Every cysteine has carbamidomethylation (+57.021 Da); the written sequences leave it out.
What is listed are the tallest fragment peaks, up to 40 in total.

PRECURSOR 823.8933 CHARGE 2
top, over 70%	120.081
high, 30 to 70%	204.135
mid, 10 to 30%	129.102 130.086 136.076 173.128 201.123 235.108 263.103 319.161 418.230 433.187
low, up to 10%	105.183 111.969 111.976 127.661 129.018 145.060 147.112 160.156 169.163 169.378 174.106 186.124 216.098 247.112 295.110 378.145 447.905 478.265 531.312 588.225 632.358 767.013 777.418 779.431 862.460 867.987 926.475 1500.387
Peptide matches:
1. FDGSNTVM[Oxidation]FTIVDGK, probability 0.99
PTMs: oxidation on M8 | Molecular formula: C72H111N17O25S | Monoisotopic mass: 1645.7658 Da | Mass error: +3.8 ppm | Intensity explained: 75% | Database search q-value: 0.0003 | Neutral mass: 1645.772 Da | Order not shown by the fragments: F1-D2, G3-M8
Peak annotations: 120.081 = imm(F), 204.135 = y(2), 319.161 = y(3), 418.230 = y(4), 263.103 = b(2), 129.102 = y(1)-H2O, 173.128 = TV-CO internal, 235.108 = a(2), 201.123 = TV internal, 130.086 = y(1)-NH3, 147.112 = y(1), 186.124 = y(2)-H2O, 779.431 = y(7), 531.312 = y(5), 632.358 = y(6), 216.098 = NT internal, 295.110 = M[Oxidation]F internal, 145.060 = GS internal, 247.112 = VM[Oxidation] internal

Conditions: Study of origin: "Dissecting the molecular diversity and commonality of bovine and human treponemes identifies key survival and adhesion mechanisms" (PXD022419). Recorded for this sample: organism: Treponema pedis; material: cell pellet. Digestion: trypsin. Spectra were acquired on Q Exactive.